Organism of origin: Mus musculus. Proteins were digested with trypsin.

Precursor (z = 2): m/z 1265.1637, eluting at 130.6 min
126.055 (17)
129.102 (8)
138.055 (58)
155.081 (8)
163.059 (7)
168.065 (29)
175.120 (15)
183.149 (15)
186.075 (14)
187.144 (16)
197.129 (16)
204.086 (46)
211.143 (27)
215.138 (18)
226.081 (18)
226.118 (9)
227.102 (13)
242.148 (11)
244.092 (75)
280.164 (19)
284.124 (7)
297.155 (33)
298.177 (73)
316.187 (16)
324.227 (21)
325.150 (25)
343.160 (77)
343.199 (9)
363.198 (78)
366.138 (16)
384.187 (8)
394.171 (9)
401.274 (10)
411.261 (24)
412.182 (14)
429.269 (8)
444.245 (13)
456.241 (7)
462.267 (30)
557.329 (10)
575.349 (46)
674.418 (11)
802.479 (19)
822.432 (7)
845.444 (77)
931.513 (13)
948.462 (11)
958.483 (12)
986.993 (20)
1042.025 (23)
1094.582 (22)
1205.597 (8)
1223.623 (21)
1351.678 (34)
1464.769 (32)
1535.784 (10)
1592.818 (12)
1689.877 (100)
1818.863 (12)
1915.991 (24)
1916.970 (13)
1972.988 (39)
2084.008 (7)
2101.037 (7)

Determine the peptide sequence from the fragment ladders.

The precursor sits at m/z 1265.1637 with charge 2+, so the neutral mass is 2528.313 Da.

From the C-terminus, the y series, with water plus one proton (19.018) as its origin:
y1 175.120: +156.102 = R
y3 363.198: +188.078 = maybe G + M, or S + T; order not shown
y4 462.267: +99.069 = V
y5 575.349: +113.082 = L/I
y6 674.418: +99.069 = V
y7 802.479: +128.061 = Q
y8 931.513: +129.034 = E
y9 1094.582: +163.069 = Y
y10 1223.623: +129.041 = E
y11 1351.678: +128.055 = Q
y12 1464.769: +113.091 = L/I
y(n) 1592.818: +128.049 = maybe Q, or A + G; order not shown
y(n) 1689.877: +97.059 = P
y(n) 1915.991: +226.114 = maybe E + P; order not shown
From the end of the y ladder to the whole peptide (MH+): 613.33 = a gap, not read here

Series: b; read from: N-terminus; start: a proton (1.007):
b2 215.138: +214.131 = maybe L/I + T; order not shown
b3 316.187: +101.049 = T
b4 429.269: +113.082 = L/I
b5 557.329: +128.060 = Q

From b 557.329, y 1915.991 and the neutral mass: 57.01 = G

Putting the steps together: [214.131]TLQG[226.114]P[128.049]LQEYEQVLV[188.078]R. This is not a full sequence. Read L as L or I.

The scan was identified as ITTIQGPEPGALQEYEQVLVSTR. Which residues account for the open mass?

- IT: calculated 214.132, observed 214.131
- PE: calculated 226.095, observed 226.114
- GA: calculated 128.059, observed 128.049
- ST: calculated 188.080, observed 188.078
Total: 2528.312 Da calculated, 2528.313 Da from the precursor.

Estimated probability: 0.99
Matched peaks: 175.120: y1 | 363.198: y3 | 462.267: y4 | 575.349: y5 | 674.418: y6 | 802.479: y7 | 931.513: y8 | 1094.582: y9 | 1223.623: y10 | 1351.678: y11 | 1464.769: y12 | 1535.784: y13 | 1592.818: y14 | 1689.877: y15 | 845.444: y15(2+) | 1915.991: y17 | 958.483: y17(2+) | 1972.988: y18 | 986.993: y18(2+) | 2101.037: y19 | 215.138: b2 | 316.187: b3 | 429.269: b4 | 557.329: b5 | 1205.597: y10-H2O | 2084.008: y19-NH3 | 1042.025: y19-H2O(2+) | 197.129: b2-H2O | 298.177: b3-H2O | 411.261: b4-H2O | 822.432: b8-H2O | 187.144: a2 | 401.274: a4 | 155.081: internal GP | 226.118: internal PGA | 227.102: internal PE | 242.148: internal IQ | 284.124: internal GPE | 343.199: internal TIQ | 412.182: internal QGPE | 444.245: internal TTIQ